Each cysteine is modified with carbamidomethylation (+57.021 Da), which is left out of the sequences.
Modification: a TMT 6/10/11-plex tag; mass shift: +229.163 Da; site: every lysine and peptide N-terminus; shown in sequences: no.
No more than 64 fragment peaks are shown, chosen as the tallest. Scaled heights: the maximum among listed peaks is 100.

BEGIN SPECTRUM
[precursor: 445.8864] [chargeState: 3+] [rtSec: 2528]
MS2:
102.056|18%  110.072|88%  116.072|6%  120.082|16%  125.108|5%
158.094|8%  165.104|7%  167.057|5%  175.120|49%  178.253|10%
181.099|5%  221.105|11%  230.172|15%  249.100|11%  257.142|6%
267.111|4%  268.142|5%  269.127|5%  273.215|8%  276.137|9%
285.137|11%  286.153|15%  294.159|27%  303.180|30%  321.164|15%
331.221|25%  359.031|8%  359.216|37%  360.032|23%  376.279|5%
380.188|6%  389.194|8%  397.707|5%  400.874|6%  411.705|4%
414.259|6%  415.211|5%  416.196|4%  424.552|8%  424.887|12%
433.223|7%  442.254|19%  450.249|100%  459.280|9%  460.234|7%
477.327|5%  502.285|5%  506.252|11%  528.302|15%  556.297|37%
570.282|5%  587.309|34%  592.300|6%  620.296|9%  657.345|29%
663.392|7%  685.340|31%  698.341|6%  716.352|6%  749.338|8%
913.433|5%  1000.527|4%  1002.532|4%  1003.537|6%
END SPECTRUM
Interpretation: EM(+15.99)NEHFQR (99%)
Modifications: oxidation on M2; Chemical formula: C53[13C]4H87N16[15N]O18S; Bond coverage: 7 of 7; Protein: t-SNARE coiled-coil homology domain-containing protein (Dhaf_2019, B8FRE1); Organism: Desulfitobacterium hafniense; Stretches of unproven order: none
Peaks accounted for: 102.056 = Imm-E; 110.072 = Imm-H; 120.082 = Imm-F; 158.094 = y1-NH3; 175.120 = y1; 230.172 = tag ion; 249.100 = int. EH-H2O; 257.142 = int. HF-CO; 267.111 = int. EH; 276.137 = int. FQ; 285.137 = int. HF; 286.153 = y2-NH3; 294.159 = y4 2+; 303.180 = y2; 331.221 = a1; 359.216 = b1; 424.552 = parent-CH4SO 3+; 424.887 = parent-CH4SO 3+ iso1; 433.223 = y3-NH3; 442.254 = b2-CH4SO; 450.249 = y3; 506.252 = b2; 556.297 = b3-CH4SO; 570.282 = y4-NH3; 587.309 = y4; 592.300 = a3; 620.296 = b3; 685.340 = b4-CH4SO; 698.341 = y5-H2O; 716.352 = y5; 749.338 = b4; 913.433 = y7-CH4SO

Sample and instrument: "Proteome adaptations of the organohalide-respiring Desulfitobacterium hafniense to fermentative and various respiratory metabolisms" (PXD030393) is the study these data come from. The sample was prepared from Desulfitobacterium hafniense DCB-2. Recorded for this sample: strain: DCB-2; material: cells; extract: OFF-Gel peptide fraction; fraction: 04. Protease for the digest: trypsin. Spectra were acquired by HCD fragmentation; the instrument was Orbitrap Fusion Lumos.